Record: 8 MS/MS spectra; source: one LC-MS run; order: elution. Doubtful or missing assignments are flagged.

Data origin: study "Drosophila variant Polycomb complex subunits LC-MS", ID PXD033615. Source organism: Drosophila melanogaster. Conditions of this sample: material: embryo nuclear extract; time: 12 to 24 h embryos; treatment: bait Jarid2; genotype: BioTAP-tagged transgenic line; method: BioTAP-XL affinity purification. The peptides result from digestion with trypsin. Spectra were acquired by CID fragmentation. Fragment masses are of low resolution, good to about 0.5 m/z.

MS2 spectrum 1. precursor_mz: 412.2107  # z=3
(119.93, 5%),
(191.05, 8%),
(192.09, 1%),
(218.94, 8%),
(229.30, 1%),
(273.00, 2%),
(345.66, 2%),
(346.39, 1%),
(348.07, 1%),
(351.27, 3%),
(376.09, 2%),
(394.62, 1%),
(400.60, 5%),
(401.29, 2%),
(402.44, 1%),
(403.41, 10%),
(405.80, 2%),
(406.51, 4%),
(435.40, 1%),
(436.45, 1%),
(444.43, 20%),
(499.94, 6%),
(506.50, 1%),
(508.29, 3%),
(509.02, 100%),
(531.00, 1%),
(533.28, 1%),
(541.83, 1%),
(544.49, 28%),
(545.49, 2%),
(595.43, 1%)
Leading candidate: FAESVRPGSER, near certain, 99%
Calculated monoisotopic mass: 1233.6102 Da | Precursor error: +0.1 ppm | Residues whose order the peaks leave open: P7-R11
What each peak is:
- y9^2+, 509.02
- y10^2+, 544.49
- y8^2+, 444.43
- a2, 191.05
- b2, 218.94
- y7^2+, 400.60
- y6^2+, 351.27
- y5^2+, 273.00

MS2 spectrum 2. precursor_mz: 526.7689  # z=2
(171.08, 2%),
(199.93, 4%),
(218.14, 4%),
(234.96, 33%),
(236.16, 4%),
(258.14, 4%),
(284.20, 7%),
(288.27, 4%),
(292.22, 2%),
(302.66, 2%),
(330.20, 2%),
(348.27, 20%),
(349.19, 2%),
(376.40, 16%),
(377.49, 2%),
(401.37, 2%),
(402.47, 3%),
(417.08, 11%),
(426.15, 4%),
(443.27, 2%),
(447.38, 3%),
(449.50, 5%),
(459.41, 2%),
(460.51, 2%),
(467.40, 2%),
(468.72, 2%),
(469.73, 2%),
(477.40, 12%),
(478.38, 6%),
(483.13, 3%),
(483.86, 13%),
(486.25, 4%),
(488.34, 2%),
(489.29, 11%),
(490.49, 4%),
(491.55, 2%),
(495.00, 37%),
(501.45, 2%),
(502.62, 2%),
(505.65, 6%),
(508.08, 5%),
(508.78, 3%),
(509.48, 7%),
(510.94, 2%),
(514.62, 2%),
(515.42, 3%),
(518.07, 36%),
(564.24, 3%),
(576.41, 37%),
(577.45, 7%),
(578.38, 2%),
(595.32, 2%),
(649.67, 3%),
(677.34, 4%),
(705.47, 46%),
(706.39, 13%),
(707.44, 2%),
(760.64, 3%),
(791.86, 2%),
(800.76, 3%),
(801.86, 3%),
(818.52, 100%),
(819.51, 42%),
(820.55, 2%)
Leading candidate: SM[Oxidation]LESITQK, near certain, 99%
Calculated monoisotopic mass: 1051.5220 Da | Precursor error: +1.2 ppm | Residues whose order the peaks leave open: S1-M2, T7-K9
What each peak is:
- y7, 818.52
- y6, 705.47
- y7 isotope, 819.51
- y5, 576.41
- precursor-18^2+, 518.07
- b2, 234.96
- b3, 348.27
- y3, 376.40
- y6 isotope, 706.39
- b4, 477.40
- y4, 489.29
- y5 isotope, 577.45
- b6, 677.34
- y4 isotope, 490.49
- b5, 564.24
- b3-18, 330.20
- y3 isotope, 377.49

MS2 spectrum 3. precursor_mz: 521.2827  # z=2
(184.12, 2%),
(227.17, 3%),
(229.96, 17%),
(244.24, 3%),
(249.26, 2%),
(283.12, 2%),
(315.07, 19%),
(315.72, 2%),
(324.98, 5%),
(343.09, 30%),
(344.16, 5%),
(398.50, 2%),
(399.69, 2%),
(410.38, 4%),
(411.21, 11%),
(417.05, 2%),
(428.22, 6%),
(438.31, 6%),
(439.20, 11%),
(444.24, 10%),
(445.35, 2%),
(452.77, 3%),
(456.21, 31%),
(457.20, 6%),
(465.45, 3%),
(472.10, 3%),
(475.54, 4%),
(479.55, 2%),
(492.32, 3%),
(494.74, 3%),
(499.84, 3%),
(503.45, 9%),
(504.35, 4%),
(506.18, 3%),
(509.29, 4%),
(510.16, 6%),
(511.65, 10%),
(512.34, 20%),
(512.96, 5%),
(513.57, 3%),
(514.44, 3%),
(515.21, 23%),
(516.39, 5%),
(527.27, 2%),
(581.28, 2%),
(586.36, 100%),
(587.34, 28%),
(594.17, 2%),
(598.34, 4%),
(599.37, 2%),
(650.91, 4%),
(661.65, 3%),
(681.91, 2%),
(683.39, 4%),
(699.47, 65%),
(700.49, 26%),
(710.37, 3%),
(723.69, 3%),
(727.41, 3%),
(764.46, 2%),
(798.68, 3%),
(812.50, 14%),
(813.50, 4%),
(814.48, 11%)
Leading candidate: NN[Deamidated]LIAAEAPK, likely, 70%; alternatively N[Deamidated]NLIAAEAPK, long shot, 30%
What each peak is for the leading candidate:
- y6, 586.36
- y7, 699.47
- b4, 456.21
- b3, 343.09
- y6 isotope, 587.34
- y7 isotope, 700.49
- y5, 515.21
- precursor-18^2+, 512.34
- a3 or y3, 315.07
- b2, 229.96
- y8, 812.50
- b4-17, 439.20
- y4, 444.24
- b5-17, 510.16
- a4, 428.22
- b4 isotope, 457.20
- y5 isotope, 516.39
- b6, 598.34
- y8 isotope, 813.50
- b5-18, 509.29
- y2, 244.24
- b7, 727.41
- b7-17, 710.37
- y4 isotope, 445.35
- b5, 527.27
- b6 isotope, 599.37
- b6-17, 581.28

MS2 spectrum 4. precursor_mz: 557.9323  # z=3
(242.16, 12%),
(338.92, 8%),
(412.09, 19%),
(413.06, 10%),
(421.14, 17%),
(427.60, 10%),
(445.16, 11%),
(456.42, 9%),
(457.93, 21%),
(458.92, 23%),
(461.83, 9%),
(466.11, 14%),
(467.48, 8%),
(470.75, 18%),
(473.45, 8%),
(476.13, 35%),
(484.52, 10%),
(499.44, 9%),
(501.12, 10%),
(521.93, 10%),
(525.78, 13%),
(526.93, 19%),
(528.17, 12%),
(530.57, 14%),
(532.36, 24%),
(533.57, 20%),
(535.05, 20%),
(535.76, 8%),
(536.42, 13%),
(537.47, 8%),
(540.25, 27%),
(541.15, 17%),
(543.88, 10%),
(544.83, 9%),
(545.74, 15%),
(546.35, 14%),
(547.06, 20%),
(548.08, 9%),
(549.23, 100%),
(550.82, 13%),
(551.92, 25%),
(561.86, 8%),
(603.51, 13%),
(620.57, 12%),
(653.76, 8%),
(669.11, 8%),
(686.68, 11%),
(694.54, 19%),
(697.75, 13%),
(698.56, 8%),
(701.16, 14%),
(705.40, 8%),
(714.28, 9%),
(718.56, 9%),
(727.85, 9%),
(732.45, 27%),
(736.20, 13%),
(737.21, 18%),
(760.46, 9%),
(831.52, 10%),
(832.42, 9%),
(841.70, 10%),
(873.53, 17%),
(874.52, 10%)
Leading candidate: HDDPTQM[Oxidation]VEAPIFR, toss-up, 55%
What each peak is:
- y6, 732.45
- y4, 532.36
- b8^2+, 470.75
- b7^2+, 421.14
- y5, 603.51
- y7, 831.52
- b6-18^2+, 338.92

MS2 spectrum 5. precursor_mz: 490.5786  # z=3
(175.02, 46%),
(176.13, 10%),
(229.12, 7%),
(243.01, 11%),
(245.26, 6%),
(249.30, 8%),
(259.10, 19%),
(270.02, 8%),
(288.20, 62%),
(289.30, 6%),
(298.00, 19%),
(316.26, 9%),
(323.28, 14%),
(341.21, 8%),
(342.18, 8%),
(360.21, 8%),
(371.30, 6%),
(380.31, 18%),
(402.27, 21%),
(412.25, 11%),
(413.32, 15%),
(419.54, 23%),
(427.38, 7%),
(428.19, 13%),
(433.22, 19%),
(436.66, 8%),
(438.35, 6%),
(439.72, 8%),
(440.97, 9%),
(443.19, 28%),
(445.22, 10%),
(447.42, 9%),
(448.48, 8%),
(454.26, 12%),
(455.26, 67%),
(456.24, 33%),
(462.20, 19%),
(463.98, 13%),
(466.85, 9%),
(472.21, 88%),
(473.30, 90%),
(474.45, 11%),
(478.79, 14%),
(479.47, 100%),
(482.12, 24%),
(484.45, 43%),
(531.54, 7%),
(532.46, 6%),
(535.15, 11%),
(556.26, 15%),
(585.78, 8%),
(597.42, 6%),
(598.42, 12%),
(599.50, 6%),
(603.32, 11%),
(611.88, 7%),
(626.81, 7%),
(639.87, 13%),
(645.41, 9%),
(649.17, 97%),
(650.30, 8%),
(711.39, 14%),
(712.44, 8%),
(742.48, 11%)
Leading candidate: FTWYINNEQVR, likely, 70%
What each peak is:
- y1, 175.02
- y3, 402.27
- y6^2+, 380.31
- b6^2+, 413.32
- y5^2+, 323.28
- b5, 711.39
- b4, 598.42
- y5, 645.41
- b2, 249.30
- b5 isotope, 712.44
- y7^2+, 436.66
- y6-18^2+, 371.30

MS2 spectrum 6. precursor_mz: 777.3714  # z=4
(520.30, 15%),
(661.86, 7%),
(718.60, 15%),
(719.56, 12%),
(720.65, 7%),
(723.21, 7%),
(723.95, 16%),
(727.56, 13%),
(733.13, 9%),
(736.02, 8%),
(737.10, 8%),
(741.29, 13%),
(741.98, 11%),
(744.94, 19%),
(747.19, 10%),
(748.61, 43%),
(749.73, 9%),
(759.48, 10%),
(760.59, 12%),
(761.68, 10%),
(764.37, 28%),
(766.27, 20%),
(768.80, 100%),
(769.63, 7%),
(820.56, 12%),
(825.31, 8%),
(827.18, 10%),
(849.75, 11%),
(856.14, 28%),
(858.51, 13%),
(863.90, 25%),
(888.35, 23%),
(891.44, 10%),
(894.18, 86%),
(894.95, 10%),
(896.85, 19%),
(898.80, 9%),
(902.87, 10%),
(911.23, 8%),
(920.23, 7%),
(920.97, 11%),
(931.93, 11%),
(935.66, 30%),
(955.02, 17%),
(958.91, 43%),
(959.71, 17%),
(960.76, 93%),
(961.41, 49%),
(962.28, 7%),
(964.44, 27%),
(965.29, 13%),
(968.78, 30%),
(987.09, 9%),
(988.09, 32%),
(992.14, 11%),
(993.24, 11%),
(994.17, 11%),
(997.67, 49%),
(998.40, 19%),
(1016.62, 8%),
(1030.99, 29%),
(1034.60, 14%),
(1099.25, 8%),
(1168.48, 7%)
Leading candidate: unidentified

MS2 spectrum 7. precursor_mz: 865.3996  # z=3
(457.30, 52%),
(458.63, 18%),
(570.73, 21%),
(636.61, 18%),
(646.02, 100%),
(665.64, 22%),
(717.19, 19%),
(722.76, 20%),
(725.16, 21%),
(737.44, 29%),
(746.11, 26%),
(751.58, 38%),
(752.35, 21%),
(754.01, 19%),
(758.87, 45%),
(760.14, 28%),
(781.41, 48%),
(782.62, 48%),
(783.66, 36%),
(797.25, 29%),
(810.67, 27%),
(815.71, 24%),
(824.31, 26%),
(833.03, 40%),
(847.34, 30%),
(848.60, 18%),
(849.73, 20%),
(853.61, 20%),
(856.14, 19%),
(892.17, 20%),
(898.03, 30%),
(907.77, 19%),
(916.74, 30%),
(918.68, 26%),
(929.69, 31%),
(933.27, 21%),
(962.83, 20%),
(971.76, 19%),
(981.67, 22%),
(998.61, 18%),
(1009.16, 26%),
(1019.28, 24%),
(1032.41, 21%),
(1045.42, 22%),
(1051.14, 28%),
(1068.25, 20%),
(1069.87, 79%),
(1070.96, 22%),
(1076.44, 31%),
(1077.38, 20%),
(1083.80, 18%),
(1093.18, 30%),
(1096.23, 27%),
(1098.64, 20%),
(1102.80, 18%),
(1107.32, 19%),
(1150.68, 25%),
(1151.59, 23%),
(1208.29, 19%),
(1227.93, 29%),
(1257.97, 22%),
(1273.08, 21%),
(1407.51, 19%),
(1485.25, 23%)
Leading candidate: LQLADDEEDDLSM[Oxidation]SSFPDIPNVK, likely, 75%
What each peak is:
- b19^2+, 1069.87
- y4, 457.30
- y8, 929.69
- b16-18^2+, 898.03
- b13-18^2+, 737.44
- y5, 570.73
- y9-18, 998.61

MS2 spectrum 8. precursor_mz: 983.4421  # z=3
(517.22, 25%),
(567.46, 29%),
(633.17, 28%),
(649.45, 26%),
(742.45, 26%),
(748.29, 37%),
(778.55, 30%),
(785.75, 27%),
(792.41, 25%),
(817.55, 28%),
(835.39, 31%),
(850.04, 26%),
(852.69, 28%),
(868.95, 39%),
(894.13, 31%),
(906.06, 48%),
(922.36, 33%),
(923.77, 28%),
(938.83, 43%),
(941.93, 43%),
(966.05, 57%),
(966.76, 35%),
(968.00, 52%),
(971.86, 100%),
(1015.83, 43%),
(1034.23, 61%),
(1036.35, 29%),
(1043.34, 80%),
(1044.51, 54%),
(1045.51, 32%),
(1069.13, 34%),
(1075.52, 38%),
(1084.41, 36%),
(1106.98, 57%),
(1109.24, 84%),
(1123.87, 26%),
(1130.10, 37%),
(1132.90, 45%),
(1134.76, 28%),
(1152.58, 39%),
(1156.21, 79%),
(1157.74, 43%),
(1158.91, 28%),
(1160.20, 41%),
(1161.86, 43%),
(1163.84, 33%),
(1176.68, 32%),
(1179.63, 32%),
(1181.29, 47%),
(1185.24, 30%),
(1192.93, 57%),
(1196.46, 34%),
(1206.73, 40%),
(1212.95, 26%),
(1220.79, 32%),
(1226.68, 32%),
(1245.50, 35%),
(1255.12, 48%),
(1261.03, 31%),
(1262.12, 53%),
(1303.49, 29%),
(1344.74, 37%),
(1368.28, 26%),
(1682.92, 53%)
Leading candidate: no reliable match